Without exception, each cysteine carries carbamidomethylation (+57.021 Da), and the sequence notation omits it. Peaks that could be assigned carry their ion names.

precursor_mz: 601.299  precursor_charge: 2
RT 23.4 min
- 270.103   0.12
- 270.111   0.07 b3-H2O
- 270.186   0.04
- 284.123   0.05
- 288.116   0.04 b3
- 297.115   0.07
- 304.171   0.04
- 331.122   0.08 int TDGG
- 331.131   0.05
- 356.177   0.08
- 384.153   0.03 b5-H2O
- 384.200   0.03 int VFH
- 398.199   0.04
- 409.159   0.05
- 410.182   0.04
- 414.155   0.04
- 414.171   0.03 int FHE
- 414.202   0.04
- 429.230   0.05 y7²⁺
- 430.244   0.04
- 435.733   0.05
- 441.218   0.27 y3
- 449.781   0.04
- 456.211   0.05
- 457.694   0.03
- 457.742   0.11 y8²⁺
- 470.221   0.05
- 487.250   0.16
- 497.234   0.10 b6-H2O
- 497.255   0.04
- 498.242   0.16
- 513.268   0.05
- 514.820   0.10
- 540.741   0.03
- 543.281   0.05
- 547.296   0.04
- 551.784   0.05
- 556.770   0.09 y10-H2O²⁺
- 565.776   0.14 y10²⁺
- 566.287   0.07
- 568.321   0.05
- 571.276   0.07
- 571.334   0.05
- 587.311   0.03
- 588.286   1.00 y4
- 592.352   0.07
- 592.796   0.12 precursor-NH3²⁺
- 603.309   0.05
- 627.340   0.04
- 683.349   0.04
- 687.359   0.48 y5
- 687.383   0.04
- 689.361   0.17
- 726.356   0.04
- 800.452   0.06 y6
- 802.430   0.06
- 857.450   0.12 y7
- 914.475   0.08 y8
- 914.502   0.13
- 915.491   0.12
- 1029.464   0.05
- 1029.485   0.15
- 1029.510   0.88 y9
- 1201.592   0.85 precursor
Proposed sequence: ATDGGLVFHER
Match confidence: firm, 99%
Formula: C52H80N16O17 | Matched intensity: 62% | Backbone bonds with an ion: 8 of 10 | Protein's organism: Caulobacter vibrioides | Measured neutral mass: 1200.583 Da | Cleavage: one end was not made by the enzyme

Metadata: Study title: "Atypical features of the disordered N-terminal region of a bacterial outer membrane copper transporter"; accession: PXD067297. This sample is of Caulobacter vibrioides NA1000 origin. Sample details: strain: NA1000; medium: PYE. The sample was digested using trypsin. The mass spectrometer was timsTOF Pro.